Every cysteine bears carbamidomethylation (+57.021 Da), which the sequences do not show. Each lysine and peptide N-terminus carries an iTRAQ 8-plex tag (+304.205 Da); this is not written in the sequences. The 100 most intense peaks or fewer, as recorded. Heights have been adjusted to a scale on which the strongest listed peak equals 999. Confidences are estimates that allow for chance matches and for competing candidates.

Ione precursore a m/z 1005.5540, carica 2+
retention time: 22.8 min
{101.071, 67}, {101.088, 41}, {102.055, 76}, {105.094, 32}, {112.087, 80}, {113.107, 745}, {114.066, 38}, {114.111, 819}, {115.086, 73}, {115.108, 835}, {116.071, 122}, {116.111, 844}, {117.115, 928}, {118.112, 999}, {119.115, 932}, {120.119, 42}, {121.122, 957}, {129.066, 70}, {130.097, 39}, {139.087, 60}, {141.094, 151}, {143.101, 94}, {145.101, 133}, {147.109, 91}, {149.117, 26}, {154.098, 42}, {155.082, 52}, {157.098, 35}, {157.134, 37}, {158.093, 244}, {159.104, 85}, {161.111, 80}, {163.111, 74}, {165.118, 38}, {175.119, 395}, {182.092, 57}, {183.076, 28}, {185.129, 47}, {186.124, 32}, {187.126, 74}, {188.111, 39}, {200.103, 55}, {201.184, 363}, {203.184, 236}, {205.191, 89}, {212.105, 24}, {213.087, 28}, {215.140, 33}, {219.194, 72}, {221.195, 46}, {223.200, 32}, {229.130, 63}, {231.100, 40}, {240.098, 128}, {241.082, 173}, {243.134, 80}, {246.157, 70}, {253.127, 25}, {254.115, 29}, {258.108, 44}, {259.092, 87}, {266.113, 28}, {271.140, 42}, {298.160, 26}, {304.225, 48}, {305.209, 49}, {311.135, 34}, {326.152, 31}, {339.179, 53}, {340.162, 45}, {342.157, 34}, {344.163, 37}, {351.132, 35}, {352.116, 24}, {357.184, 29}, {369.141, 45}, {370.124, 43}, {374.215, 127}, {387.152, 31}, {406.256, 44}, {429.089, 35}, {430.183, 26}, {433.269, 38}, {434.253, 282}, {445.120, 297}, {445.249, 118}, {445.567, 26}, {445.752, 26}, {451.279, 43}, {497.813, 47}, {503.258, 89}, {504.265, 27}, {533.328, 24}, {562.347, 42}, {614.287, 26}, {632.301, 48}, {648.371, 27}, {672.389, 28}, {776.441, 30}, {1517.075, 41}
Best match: EKQAALEEEQAR (near certain)
Mods: only the fixed ones
Error: -3.4 ppm
Matched intensity: 66%
Cleavages seen: 6 of 11
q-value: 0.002
Protein: Phosphatidylinositol-binding clathrin assembly protein (Picalm, O55012)
Observed mass: 2009.093 Da
Order not fixed by the main ion series: K2-E7
Annotation: 118.112 reporter, 121.122 reporter, 119.115 reporter, 117.115 reporter, 116.111 reporter, 115.108 reporter, 114.111 reporter, 113.107 reporter, 175.119 y1, 434.253 b1, 158.093 y1-NH3, 374.215 y3, 503.258 y4, 112.087 Imm-R-NH3, 102.055 Imm-E, 246.157 y2, 101.071 Imm-Q, 229.130 y2-NH3, 305.209 tag ion, 632.301 y5, 369.141 internal-EEQ-H2O, 406.256 a1, 120.119 reporter, 271.140 internal-QAA, 387.152 internal-EEQ, 504.265 y4 isotope, 614.287 y5-H2O

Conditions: This sample is of Rattus rattus origin. Conditions of this sample: material: INS-1E insulinoma cells; strain: INS-1E. The peptides come from proteins digested with trypsin. The measurements used LTQ Orbitrap Velos as the mass spectrometer and HCD for fragmentation.